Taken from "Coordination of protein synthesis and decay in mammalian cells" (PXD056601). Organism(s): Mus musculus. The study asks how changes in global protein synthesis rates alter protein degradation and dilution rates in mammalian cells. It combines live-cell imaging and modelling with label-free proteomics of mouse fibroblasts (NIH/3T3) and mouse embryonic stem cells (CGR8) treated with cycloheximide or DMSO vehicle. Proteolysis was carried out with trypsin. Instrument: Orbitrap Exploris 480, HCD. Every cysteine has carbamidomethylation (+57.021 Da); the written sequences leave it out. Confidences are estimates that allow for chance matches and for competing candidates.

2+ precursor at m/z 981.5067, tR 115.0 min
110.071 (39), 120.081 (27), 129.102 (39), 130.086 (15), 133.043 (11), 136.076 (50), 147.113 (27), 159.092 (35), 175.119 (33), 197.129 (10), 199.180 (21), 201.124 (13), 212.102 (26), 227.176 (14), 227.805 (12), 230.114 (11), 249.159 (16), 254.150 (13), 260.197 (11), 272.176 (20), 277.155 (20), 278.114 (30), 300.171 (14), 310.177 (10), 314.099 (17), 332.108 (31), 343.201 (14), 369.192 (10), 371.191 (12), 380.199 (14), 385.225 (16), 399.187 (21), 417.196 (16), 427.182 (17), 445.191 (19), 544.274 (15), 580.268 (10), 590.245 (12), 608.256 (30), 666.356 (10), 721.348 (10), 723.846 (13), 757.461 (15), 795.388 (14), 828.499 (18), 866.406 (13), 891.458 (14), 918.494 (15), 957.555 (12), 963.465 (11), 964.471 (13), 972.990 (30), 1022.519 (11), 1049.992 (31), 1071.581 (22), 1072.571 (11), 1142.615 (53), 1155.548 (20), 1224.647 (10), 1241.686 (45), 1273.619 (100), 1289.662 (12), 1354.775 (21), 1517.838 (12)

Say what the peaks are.
y1-H2O 129.102, y1-NH3 130.086, immonium Y 136.076, y1 147.113, y2 260.197, b3-H2O 314.099, b3 332.108, a4 417.196, b4-H2O 427.182, b4 445.191, b5-H2O 590.245, b5 608.256, b6 721.348, y7 757.461, y8 828.499, b8 891.458, y9 957.555, p-NH3++ 972.990, y10 1071.581, y11 1142.615, y12-NH3 1224.647, y12 1241.686, y13 1354.775, y14 1517.838

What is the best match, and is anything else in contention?
1) ESDIYIVANEAGQQLALK (firm)

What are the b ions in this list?
b3, b4, b5, b6 and b8.

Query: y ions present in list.
y1, y2, y7, y8, y9, y10, y11, y12, y13 and y14.